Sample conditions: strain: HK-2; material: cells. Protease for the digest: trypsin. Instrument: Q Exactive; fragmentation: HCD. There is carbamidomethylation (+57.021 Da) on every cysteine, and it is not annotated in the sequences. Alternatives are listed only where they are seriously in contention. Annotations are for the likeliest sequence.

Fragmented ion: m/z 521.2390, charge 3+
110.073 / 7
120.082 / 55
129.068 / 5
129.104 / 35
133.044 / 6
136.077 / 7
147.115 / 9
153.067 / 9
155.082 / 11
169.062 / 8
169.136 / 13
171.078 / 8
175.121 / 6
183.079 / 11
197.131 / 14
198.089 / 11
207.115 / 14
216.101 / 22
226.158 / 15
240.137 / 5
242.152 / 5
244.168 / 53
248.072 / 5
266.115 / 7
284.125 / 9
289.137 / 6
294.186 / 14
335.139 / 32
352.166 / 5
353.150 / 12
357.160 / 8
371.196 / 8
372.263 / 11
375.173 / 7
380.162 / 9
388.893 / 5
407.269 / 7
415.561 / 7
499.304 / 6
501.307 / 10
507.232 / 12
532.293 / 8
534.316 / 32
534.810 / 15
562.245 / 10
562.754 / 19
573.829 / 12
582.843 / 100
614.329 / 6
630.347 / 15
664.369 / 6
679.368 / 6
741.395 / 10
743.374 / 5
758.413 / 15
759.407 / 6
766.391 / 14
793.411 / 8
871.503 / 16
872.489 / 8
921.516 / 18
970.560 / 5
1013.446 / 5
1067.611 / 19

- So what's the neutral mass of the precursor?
  Computed: 1560.695 Da. Method: (m/z − 1.00728) × 3.

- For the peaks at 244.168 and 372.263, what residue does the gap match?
  The spacing of 128.095 matches lysine (K), whose residue mass is 128.095.

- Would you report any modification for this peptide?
  No, there is none to report.

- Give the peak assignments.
  y(1)	147.115
y(2)	244.168
y(3)	372.263
y(4)	532.293
y(5)	679.368
y(6)	766.391
y(8)	1013.446
y(8)^2	507.232
y(1)-18	129.104
y(2)-18	226.158
y(9)-18^2	562.245
y(9)-17^2	562.754
b(2)-18	169.062
imm F	120.082
imm C(cam)	133.044

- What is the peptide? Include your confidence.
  {"EGSFQSCSFCKPK": "very strong"}